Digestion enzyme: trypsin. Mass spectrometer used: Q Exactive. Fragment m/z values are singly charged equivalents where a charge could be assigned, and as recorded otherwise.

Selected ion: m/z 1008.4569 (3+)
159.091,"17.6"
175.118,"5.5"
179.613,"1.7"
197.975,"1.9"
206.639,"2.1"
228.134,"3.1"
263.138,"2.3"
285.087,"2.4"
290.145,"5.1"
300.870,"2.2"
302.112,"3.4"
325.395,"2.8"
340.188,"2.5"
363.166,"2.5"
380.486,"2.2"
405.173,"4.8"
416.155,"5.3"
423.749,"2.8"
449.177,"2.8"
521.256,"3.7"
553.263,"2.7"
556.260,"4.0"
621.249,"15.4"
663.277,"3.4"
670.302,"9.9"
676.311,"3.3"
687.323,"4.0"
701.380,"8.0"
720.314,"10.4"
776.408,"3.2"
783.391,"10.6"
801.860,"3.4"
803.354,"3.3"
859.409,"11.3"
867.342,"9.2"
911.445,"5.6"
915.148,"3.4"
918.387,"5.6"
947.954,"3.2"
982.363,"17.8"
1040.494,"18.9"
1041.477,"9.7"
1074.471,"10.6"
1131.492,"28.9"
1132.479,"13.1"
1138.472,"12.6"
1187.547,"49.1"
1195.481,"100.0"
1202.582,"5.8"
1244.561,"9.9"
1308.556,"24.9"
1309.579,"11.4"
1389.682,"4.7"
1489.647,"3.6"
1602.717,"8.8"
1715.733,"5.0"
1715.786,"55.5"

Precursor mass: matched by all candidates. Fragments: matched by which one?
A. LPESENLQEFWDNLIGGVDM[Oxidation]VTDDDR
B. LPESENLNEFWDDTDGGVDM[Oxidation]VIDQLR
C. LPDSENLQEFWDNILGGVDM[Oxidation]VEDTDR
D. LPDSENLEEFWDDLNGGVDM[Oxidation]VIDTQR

LPESENLQEFWDNLIGGVDM[Oxidation]VTDDDR, choice A. Count of matched b and y ions: 19 for A, 5 for B, 2 for C and 1 for D.

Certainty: very strong, 98%
Explained peaks: 1195.481 y(11), 1715.786 b(14), 1187.547 b(10), 1131.492 y(11)-CH4SO, 1308.556 y(12), 1040.494 b(9), 982.363 y(8), 159.091 imm(W), 621.249 y(5), 1138.472 y(10), 783.391 b(7), 1074.471 y(10)-CH4SO, 720.314 y(6), 670.302 b(6), 867.342 y(7), 1602.717 b(13), 911.445 b(8), 175.118 y(1), 416.155 int. WDN, 290.145 y(2), 405.173 y(3), 556.260 b(5), 302.112 int. WD, 803.354 y(7)-CH4SO, 228.134 int. NL, 340.188 b(3)